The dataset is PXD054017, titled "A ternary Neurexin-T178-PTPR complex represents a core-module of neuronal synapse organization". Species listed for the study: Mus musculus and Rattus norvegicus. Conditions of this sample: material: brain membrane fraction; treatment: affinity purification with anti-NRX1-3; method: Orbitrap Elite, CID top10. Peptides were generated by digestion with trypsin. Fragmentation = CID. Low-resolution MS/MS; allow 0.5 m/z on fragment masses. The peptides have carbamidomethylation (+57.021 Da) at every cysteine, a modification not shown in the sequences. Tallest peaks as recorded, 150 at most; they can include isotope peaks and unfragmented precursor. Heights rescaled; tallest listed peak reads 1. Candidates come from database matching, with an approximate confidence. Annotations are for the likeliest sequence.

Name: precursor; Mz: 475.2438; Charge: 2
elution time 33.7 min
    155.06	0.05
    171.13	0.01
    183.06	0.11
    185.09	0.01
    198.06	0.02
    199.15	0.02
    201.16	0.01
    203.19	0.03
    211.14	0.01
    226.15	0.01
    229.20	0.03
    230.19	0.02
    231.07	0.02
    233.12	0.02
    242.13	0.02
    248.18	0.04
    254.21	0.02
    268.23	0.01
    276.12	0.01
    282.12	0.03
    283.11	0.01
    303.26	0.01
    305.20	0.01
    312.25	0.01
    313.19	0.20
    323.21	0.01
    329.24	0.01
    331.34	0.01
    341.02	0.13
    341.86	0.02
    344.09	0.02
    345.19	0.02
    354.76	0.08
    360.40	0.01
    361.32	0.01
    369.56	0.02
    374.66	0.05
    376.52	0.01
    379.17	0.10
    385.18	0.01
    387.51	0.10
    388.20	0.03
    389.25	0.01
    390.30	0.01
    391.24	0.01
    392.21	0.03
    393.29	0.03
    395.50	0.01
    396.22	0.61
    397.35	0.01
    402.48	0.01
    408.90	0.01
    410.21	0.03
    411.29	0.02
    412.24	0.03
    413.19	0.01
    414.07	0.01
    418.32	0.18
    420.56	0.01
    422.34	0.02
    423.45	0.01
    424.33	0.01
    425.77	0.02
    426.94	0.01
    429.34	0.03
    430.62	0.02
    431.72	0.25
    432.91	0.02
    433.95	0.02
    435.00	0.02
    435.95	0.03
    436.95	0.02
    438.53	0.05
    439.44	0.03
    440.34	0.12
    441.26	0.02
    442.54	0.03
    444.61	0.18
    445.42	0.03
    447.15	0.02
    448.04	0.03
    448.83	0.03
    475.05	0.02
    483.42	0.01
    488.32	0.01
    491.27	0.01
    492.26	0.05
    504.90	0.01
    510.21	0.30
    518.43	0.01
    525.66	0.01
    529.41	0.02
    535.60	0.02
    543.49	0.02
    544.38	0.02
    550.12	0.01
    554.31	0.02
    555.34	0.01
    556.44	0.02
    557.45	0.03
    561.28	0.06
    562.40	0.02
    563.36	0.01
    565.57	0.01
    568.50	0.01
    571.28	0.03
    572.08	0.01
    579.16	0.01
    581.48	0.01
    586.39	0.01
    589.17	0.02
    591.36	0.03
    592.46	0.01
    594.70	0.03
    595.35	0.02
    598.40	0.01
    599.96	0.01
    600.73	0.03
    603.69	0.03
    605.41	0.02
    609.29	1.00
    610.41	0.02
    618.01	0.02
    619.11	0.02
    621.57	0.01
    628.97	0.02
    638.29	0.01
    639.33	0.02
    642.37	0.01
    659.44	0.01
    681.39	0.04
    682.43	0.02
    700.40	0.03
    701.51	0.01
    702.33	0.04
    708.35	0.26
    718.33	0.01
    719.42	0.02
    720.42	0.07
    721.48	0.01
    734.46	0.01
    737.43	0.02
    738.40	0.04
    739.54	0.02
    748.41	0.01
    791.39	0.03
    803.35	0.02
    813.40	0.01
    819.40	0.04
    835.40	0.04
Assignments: y2-NH3 231.07, b3 242.13, y2 248.18, a4 313.19, b4 341.02, y6++ 354.76, y3 379.17, y7++ 396.22, a5 412.24, y8++ 431.72, b5 440.34, b5 M+1 441.26, y4-H2O 492.26, y4 510.21, b6 571.28, b6 M+1 572.08, y5-H2O 591.36, y5-H2O M+1 592.46, y5 609.29, y5 M+1 610.41, b7 702.33, y6 708.35, y7 791.39, b8 803.35
Candidate: SAT(-h2o)VVMMTK (fairly high, 85%)
Modified residues: dehydration on T3 | Elemental formula: C40H72N10O12S2 | Precursor mass error: -4.4 ppm | Share of listed intensity explained: 53% | Cleavages seen: 8 of 8 | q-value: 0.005 | Precursor neutral mass: 948.473 Da | Order not shown by the fragments: none